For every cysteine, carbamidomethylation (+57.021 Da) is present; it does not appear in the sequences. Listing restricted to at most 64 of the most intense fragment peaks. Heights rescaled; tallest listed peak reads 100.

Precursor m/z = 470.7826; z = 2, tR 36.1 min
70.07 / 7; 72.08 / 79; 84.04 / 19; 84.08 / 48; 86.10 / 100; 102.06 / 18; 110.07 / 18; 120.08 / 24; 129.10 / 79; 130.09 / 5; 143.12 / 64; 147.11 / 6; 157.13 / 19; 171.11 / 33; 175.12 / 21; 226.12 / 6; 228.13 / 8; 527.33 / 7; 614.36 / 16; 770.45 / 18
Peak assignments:
| m/z | ion |
|---|---|
| 175.12 | y1 |
| 527.33 | y5 |
| 614.36 | y6 |
| 770.45 | y8 |
| 171.11 | b2 |
| 228.13 | b3 |
| 143.12 | a2 |
| 70.07 | imm(P) |
| 72.08 | imm(V) |
| 86.10 | imm(L/I) |
Plausible peptides:
* AVGVSPAAIR (confidence 99%)
Modified residues: none
Elemental formula: C41H73N13O12
Monoisotopic mass: 939.5502 Da
Mass error: +0.5 ppm
Cleavages seen: 5 of 9
Precursor neutral mass: 939.551 Da
Order not shown by the fragments: A1-V2, P6-I9

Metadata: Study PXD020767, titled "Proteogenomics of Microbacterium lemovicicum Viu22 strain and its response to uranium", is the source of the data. Source species: Microbacterium sp. LEw-1055. Conditions of this sample: strain: Viu22. The proteins underwent trypsin digestion. The peptides were measured on Q Exactive HF.